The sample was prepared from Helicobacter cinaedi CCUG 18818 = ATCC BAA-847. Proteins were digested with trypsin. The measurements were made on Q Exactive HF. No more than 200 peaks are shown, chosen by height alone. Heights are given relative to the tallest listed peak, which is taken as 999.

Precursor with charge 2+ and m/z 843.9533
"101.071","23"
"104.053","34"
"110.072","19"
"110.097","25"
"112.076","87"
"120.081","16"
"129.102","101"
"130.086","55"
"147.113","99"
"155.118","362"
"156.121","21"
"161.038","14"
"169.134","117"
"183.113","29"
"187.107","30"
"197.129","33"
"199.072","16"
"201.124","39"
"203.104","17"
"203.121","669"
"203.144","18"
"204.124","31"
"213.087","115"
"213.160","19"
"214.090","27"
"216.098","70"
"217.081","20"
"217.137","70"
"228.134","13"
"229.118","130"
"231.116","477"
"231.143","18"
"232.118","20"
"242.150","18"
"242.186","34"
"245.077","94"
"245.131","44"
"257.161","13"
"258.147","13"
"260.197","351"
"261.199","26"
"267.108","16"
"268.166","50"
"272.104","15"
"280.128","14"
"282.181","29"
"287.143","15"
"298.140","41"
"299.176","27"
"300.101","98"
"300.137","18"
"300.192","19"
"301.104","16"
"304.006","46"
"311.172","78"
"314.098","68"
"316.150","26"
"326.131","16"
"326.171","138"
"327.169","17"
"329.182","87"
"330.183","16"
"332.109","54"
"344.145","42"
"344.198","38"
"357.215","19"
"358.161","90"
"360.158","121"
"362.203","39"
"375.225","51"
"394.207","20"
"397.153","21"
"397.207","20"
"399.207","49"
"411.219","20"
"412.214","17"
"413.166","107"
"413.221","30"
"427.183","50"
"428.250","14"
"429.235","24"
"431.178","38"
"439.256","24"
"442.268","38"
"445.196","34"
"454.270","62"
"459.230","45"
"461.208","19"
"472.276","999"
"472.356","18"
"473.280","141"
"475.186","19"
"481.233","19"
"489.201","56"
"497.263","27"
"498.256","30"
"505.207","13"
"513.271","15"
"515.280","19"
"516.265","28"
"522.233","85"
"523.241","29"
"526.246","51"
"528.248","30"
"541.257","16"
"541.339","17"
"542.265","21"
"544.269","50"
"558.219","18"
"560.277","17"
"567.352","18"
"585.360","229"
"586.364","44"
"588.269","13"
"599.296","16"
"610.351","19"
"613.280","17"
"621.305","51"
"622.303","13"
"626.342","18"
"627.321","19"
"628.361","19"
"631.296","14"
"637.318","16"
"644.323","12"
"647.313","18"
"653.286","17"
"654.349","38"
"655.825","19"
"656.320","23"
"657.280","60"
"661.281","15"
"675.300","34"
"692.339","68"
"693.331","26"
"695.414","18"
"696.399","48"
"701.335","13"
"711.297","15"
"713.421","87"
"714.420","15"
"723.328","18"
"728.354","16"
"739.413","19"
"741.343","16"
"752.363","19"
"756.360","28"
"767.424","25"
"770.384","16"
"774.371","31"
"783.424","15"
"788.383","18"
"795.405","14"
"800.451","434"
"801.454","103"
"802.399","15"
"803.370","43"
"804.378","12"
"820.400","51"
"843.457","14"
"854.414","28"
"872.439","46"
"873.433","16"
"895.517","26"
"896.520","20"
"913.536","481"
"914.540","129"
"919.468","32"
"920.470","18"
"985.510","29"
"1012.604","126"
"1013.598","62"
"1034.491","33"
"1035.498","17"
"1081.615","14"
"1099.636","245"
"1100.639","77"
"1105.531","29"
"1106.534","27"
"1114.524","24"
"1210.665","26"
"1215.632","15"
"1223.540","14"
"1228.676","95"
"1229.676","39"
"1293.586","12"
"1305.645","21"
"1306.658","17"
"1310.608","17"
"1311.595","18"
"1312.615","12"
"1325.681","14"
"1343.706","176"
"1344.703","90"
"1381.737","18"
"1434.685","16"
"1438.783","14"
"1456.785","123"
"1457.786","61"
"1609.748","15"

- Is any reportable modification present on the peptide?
  None.

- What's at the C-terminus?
  Lysine, symbol K.

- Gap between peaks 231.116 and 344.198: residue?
  The distance between the peaks is 113.082, which fits the residue mass of leucine or isoleucine (L/I), 113.084.

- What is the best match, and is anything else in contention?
  1. VMLDESVLSQLPDLK (0.99)

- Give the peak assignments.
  {"101.071": "imm. Q", "104.053": "imm. M", "129.102": "y1-H2O", "130.086": "y1-NH3", "147.113": "y1", "183.113": "internal LS-H2O", "187.107": "internal SV", "199.072": "internal ES-H2O", "201.124": "internal LS", "203.121": "a2", "204.124": "a2 isotope", "213.087": "internal PD", "213.160": "internal VL", "214.090": "internal PD isotope", "216.098": "internal SQ", "217.081": "internal ES", "217.137": "internal ML-CO", "229.118": "internal LD", "231.116": "b2", "232.118": "b2 isotope", "242.150": "internal QL", "242.186": "y2-H2O", "245.077": "internal DE", "245.131": "internal ML", "260.197": "y2", "261.199": "y2 isotope", "282.181": "internal SVL-H2O", "298.140": "internal ESV-H2O", "300.192": "internal SVL", "311.172": "internal LSQ-H2O", "314.098": "internal DES-H2O", "316.150": "internal ESV", "326.171": "internal LPD", "329.182": "internal LSQ", "330.183": "internal LSQ isotope", "332.109": "internal DES", "344.198": "b3", "357.215": "y3-H2O", "358.161": "internal LDE", "360.158": "internal MLD", "375.225": "y3", "428.250": "internal VLSQ", "429.235": "internal ESVL", "431.178": "internal DESV", "439.256": "internal LPDL", "442.268": "internal LSQL", "445.196": "internal LDES", "454.270": "y4-H2O", "459.230": "b4", "472.276": "y4", "473.280": "y4 isotope", "489.201": "internal MLDE", "560.277": "a5", "567.352": "y5-H2O", "585.360": "y5", "586.364": "y5 isotope", "588.269": "b5", "675.300": "b6", "695.414": "y6-H2O", "696.399": "y6-NH3", "713.421": "y6", "714.420": "y6 isotope", "756.360": "b7-H2O", "774.371": "b7", "783.424": "y7-NH3", "800.451": "y7", "801.454": "y7 isotope", "895.517": "y8-H2O", "896.520": "y8-H2O isotope", "913.536": "y8", "914.540": "y8 isotope", "1012.604": "y9", "1081.615": "y10-H2O", "1099.636": "y10", "1100.639": "y10 isotope", "1210.665": "y11-H2O", "1215.632": "b11", "1228.676": "y11", "1229.676": "y11 isotope", "1343.706": "y12", "1344.703": "y12 isotope", "1438.783": "y13-H2O", "1456.785": "y13", "1457.786": "y13 isotope"}